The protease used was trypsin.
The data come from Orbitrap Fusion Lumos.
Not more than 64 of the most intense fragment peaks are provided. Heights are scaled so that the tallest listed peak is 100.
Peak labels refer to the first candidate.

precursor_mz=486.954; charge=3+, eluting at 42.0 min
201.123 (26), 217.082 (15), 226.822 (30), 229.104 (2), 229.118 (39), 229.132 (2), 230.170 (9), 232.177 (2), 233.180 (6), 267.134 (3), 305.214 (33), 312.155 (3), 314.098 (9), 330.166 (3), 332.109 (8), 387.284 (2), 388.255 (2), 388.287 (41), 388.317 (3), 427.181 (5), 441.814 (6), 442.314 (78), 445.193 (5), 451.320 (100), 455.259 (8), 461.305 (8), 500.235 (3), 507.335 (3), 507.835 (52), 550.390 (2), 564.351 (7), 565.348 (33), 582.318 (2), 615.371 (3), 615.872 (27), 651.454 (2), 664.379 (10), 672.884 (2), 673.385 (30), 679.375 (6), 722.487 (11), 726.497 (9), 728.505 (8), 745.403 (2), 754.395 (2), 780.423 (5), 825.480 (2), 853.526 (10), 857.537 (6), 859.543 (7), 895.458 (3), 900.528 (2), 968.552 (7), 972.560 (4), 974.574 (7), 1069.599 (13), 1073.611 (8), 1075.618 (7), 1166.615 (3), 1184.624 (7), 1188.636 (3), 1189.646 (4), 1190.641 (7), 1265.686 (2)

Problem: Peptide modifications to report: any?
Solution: Yes, it has a TMTpro tag on K6 and a TMTpro tag on K7.

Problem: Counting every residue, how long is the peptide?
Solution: Its length is 7 residues.

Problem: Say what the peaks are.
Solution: y1 at 451.32; y2++ at 442.31; y3++ at 507.84; y4++ at 565.35; y5++ at 615.87; y6++ at 673.39; b2 at 229.12; b3 at 330.17; b4 at 445.19; y6-H2O++ at 664.38; b3-H2O at 312.16; b4-H2O at 427.18; a2 at 201.12; DT internal at 217.08; DTD-H2O internal at 314.10; DTD internal at 332.11; MK(tmtpro) internal at 564.35; DMK(tmtpro) internal at 679.38; TDMK(tmtpro) internal at 780.42; cleaved tag at 305.21

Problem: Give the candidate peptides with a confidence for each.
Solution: LDTDMK(tmtpro)K(tmtpro)
Estimated probability: 0.99

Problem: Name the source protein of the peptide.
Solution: Peptidyl-prolyl cis-trans isomerase (fkpA, Q6MK44), residues 26 to 32.

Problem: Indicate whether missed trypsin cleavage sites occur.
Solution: No cut occurred after K6, so the count is 1.

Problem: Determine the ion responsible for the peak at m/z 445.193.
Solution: m/z 445.193 represents b4, namely the first 4 residues (LDTD), charge 1+.